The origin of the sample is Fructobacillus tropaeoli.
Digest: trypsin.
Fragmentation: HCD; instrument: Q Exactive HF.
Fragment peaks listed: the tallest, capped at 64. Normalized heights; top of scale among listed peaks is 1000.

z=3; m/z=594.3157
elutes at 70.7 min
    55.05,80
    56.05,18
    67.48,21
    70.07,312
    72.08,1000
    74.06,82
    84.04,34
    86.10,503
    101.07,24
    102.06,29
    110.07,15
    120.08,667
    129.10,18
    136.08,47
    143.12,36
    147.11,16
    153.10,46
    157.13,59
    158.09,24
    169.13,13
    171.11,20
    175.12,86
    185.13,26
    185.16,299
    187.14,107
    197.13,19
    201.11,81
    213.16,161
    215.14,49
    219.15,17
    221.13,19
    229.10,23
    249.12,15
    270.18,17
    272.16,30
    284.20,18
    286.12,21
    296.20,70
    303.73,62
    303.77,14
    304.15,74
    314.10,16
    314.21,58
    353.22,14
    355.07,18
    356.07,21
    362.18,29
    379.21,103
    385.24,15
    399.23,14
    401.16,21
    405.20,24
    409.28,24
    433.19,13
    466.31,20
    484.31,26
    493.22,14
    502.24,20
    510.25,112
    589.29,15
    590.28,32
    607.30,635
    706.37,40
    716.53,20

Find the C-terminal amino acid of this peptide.
Arginine (R).

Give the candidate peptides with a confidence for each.
VITIGLDDTFVPMGFR (prob. 0.99)

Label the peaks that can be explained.
y1 = 175.12, y3 = 379.21, y4 = 510.25, y5 = 607.30, y5 2+ = 304.15, y6 = 706.37, b2 = 213.16, b3 = 314.21, b5 = 484.31, y1-NH3 = 158.09, y3-NH3 = 362.18, y4-NH3 = 493.22, y5-NH3 = 590.28, b3-H2O = 296.20, b4-H2O = 409.28, b5-H2O = 466.31, a2 = 185.16, int IG-CO = 143.12, int VP-CO = 169.13, int IG = 171.11, int IT-CO = 187.14, int VP = 197.13, int PM-CO = 201.11, int IT = 215.14, int TF-CO = 221.13, int PM = 229.10, int TF = 249.12, int TIG = 272.16, int IGL = 284.20, int PMG = 286.12, int ITIG = 385.24, int IGLD = 399.23, int GLDD = 401.16, int PMGF = 433.19, imm P = 70.07, imm V = 72.08, imm T = 74.06, imm L/I = 86.10, imm F = 120.08

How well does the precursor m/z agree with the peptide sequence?
The mass error is +1.3 ppm, as the calculated m/z is 594.3149.